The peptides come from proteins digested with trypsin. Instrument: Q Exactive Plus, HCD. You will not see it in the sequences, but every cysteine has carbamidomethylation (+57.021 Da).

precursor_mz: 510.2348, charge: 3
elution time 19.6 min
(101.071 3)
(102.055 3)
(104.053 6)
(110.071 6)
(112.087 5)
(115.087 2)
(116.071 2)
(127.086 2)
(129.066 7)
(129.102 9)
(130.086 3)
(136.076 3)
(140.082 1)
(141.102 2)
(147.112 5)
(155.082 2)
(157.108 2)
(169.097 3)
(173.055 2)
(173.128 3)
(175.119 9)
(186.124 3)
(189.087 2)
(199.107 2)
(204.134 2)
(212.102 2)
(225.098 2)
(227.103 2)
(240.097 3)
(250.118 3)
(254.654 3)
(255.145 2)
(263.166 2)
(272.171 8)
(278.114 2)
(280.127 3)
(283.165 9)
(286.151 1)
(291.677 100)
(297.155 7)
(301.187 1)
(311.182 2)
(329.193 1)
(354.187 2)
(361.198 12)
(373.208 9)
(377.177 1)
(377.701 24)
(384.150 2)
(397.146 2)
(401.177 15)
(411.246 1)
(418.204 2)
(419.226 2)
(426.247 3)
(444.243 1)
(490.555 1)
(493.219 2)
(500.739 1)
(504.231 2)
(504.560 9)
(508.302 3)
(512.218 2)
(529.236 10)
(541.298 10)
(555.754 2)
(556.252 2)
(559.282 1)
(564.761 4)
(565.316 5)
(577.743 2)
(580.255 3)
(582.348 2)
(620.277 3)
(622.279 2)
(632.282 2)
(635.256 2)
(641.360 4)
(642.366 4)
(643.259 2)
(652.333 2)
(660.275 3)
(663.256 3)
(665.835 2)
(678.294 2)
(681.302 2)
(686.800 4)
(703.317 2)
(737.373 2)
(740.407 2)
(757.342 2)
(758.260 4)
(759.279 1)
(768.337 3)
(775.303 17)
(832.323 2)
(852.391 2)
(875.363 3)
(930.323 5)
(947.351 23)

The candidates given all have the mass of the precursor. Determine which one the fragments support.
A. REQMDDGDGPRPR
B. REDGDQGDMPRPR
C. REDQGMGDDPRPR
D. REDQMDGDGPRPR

Best fit: D

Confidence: secure, 99%
Identified fragments:
* 175.119 = y1
* 272.171 = y2
* 263.166 = y4(2+)
* 582.348 = y5
* 291.677 = y5(2+)
* 377.701 = y7(2+)
* 500.739 = y9(2+)
* 564.761 = y10(2+)
* 622.279 = y11(2+)
* 686.800 = y12(2+)
* 286.151 = b2
* 401.177 = b3
* 529.236 = b4
* 660.275 = b5
* 775.303 = b6
* 832.323 = b7
* 947.351 = b8
* 157.108 = y1-H2O
* 255.145 = y2-NH3
* 411.246 = y3-NH3
* 508.302 = y4-NH3
* 254.654 = y4-NH3(2+)
* 565.316 = y5-NH3
* 283.165 = y5-NH3(2+)
* 737.373 = y7-NH3
* 852.391 = y8-NH3
* 555.754 = y10-H2O(2+)
* 556.252 = y10-NH3(2+)
* 384.150 = b3-NH3
* 930.323 = b8-NH3
* 632.282 = a5
* 504.231 = precursor-H2O(3+)
* 504.560 = precursor-NH3(3+)
* 127.086 = GP-CO internal
* 155.082 = GP internal
* 173.055 = DG internal
* 311.182 = GPR internal
* 101.071 = imm Q
* 102.055 = imm E
* 104.053 = imm M
* 112.087 = imm R-NH3